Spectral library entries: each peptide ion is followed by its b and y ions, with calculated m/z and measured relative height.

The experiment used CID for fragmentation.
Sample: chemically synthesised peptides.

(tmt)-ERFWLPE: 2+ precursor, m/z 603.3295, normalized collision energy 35
481.276 <100> <b5^2+>
961.546 <96> <b5>
245.113 <80> <y2>
529.803 <61> <b6^2+>
424.734 <51> <b4^2+>
848.462 <25> <b4>
544.277 <18> <y4>
515.314 <14> <b2>
847.446 <11> <y6>
358.197 <7> <y3>
359.213 <7> <b1>
424.227 <6> <y6^2+>
662.382 <5> <b3>

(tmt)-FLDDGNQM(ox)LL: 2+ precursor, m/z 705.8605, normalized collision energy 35
1166.535 <100> <b8>
1019.500 <78> <b7>
605.350 <33> <b3>
245.186 <22> <y2>
392.221 <22> <y3>
490.323 <22> <b2>
520.280 <22> <y4>
891.441 <22> <b6>
377.239 <11> <b1>
720.377 <11> <b4>
806.371 <11> <y7>
921.398 <11> <y8>

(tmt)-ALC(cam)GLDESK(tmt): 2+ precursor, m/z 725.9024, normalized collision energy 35
859.455 <100> <b6>
592.350 <75> <y3>
463.308 <35> <y2>
988.497 <34> <b7>
877.483 <32> <y6>
1037.513 <31> <y7>
1150.598 <31> <y8>
707.377 <28> <y4>
301.207 <23> <b1>
414.291 <23> <b2>
574.322 <22> <b3>
376.276 <16> <y1>
631.344 <14> <b4>
744.428 <9> <b5>
1075.529 <9> <b8>
820.461 <7> <y5>
575.802 <6> <y8^2+>
439.245 <2> <y6^2+>
519.260 <2> <y7^2+>

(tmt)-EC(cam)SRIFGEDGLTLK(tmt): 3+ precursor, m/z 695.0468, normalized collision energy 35
662.314 <100> <b9^2+>
760.513 <34> <y5>
590.407 <12> <y3>
604.800 <9> <b8^2+>
376.276 <8> <y1>
489.360 <7> <y2>
862.964 <7> <y13^2+>
747.366 <6> <b11^2+>
797.890 <6> <b12^2+>
606.275 <5> <b3>
661.382 <5> <y10^2+>
875.540 <5> <y6>
854.432 <4> <b13^2+>
359.213 <3> <b1>
381.692 <2> <b4^2+>
511.768 <2> <b6^2+>
519.243 <2> <b2>
540.279 <2> <b7^2+>
703.492 <2> <y4>
762.377 <2> <b4>
782.948 <2> <y12^2+>
1323.620 <2> <b9>
438.234 <1> <b5^2+>
531.306 <1> <y8^2+>

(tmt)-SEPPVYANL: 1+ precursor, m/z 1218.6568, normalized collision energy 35
773.419 <100> <y7>
902.462 <48> <y8>
1087.562 <40> <b8>
973.519 <35> <b7>
739.419 <26> <b5>
446.245 <24> <b2>
543.298 <5> <b3>
676.366 <3> <y6>
640.350 <2> <b4>

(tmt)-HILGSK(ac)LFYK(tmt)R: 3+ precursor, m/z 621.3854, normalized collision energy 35
748.464 <100> <y10^2+>
691.922 <65> <y9^2+>
844.519 <37> <b10^2+>
635.379 <28> <y8^2+>
367.229 <25> <b1>
593.397 <19> <b3>
480.313 <18> <b2>
454.282 <9> <b6^2+>
650.419 <7> <b4>
510.824 <6> <b7^2+>
606.869 <6> <y7^2+>
842.509 <6> <y4>
695.440 <5> <y3>
737.451 <5> <b5>
907.556 <5> <b6>
1269.752 <5> <y8>
478.300 <4> <y5^2+>
563.353 <4> <y6^2+>
1020.640 <4> <b7>
421.758 <3> <y4^2+>
955.593 <3> <y5>
1382.836 <3> <y9>
532.377 <2> <y2>
584.358 <2> <b8^2+>
1167.709 <2> <b8>
1495.920 <2> <y10>
297.202 <1> <b3^2+>
325.713 <1> <b4^2+>
348.224 <1> <y3^2+>
1212.730 <1> <y7>

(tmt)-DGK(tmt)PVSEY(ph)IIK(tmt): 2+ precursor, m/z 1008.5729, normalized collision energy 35
836.478 <100> <y10^2+>
1257.669 <30> <y8>
759.477 <27> <b3>
955.598 <11> <b5>
1671.949 <11> <y10>
376.276 <10> <y1>
1061.548 <10> <y6>
345.197 <8> <b1>
1640.870 <5> <b10>
489.360 <4> <y2>
845.474 <4> <y4>
1171.672 <4> <b7>
820.939 <3> <b10^2+>
1160.617 <3> <y7>
602.444 <2> <y3>
764.397 <2> <b9^2+>
1527.786 <2> <b9>
974.516 <1> <y5>
1414.702 <1> <b8>

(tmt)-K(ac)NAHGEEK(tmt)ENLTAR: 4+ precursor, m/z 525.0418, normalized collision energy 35
688.373 <100> <y10^2+>
585.356 <21> <b3>
504.937 <18> <y11^3+>
514.319 <16> <b2>
361.711 <12> <b4^2+>
659.862 <12> <y9^2+>
508.612 <10> <b9^3+>
546.626 <9> <b10^3+>
584.321 <7> <b11^3+>
641.683 <7> <b13^3+>
390.222 <6> <b5^2+>
595.341 <6> <y8^2+>
756.902 <6> <y11^2+>
454.743 <4> <b6^2+>
465.598 <4> <b8^3+>
574.331 <3> <y5>
175.119 <2> <y1>
400.276 <2> <b1>
460.288 <2> <y4>
530.819 <2> <y7^2+>
618.004 <2> <b12^3+>
703.373 <2> <y6>
230.648 <1> <y4^2+>
257.663 <1> <b2^2+>
293.182 <1> <b3^2+>
722.415 <1> <b4>
849.442 <1> <y13^2+>